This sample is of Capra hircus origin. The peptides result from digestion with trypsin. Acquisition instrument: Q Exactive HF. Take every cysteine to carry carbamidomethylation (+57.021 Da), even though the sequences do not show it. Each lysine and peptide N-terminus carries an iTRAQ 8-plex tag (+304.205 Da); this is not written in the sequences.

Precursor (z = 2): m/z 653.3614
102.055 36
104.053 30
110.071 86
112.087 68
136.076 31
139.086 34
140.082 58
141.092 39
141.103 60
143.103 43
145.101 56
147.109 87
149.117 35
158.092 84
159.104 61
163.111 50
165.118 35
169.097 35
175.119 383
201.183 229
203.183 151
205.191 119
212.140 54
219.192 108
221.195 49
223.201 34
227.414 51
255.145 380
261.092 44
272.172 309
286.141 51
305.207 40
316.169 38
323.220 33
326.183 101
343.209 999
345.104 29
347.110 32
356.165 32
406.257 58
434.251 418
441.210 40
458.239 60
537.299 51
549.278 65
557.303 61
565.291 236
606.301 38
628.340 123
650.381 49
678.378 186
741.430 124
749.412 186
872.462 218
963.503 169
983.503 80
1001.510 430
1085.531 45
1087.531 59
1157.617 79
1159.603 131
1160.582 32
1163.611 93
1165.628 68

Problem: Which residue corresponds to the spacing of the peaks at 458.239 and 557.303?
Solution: For a gap of 99.064, the match is valine (V), with residue mass 99.068.

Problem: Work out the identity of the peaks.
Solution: 102.055 is immonium E, 104.053 is immonium M, 112.087 is immonium R-NH3, 141.103 is int AP-CO, 158.092 is y1-NH3, 169.097 is int AP, 175.119 is y1, 255.145 is y2-NH3, 272.172 is y2, 286.141 is int AVD, 316.169 is int MLA, 326.183 is y3-NH3, 343.209 is y3, 406.257 is a1, 434.251 is b1, 441.210 is y4-NH3, 458.239 is y4, 537.299 is a2, 557.303 is y5, 565.291 is b2, 628.340 is y6, 650.381 is a3, 678.378 is b3, 741.430 is y7, 749.412 is b4, 872.462 is y8, 963.503 is b6

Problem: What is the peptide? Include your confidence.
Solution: EMLAVDAPR
Conf.: 99%
Next best: -

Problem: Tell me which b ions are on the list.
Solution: b1, b2, b3, b4 and b6.